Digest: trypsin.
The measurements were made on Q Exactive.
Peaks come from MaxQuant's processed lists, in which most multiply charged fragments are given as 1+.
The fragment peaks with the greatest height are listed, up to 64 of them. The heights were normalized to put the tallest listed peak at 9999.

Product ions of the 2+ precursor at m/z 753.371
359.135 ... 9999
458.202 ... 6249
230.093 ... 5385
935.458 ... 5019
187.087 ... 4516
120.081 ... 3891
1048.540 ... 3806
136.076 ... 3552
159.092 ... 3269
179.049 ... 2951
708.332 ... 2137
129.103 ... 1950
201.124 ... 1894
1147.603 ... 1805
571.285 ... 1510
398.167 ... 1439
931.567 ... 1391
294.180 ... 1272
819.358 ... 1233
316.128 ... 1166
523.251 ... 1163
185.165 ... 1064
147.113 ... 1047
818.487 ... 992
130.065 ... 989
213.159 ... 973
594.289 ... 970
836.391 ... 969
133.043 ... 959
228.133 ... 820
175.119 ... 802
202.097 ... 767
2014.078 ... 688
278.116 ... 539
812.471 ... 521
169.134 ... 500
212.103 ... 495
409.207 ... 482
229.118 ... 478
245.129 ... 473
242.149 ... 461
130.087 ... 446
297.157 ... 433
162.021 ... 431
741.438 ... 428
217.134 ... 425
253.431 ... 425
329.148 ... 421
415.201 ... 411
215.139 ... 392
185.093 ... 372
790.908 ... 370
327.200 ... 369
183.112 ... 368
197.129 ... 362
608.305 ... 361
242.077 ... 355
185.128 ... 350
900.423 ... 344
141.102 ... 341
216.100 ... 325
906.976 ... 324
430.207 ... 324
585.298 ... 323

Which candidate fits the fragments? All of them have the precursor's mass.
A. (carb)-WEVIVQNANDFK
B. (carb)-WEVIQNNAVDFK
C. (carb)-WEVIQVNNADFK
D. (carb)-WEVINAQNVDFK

Result: A, (carb)-WEVIVQNANDFK.

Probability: 90%
Fragment annotation: b2 at 359.135; b3 at 458.202; b1 at 230.093; y8 at 935.458; imm F at 120.081; y9 at 1048.540; imm W at 159.092; y6 at 708.332; y1-18 at 129.103; int. EV-28 at 201.124; y10 at 1147.603; b4 at 571.285; y2 at 294.180; y7-17 at 819.358; y4 at 523.251; int. VI-28 at 185.165; y1 at 147.113; int. VI at 213.159; y5 at 594.289; y7 at 836.391; int. VQ at 228.133; a1 at 202.097; y3 at 409.207; int. EV at 229.118; y1-17 at 130.087; a3 at 430.207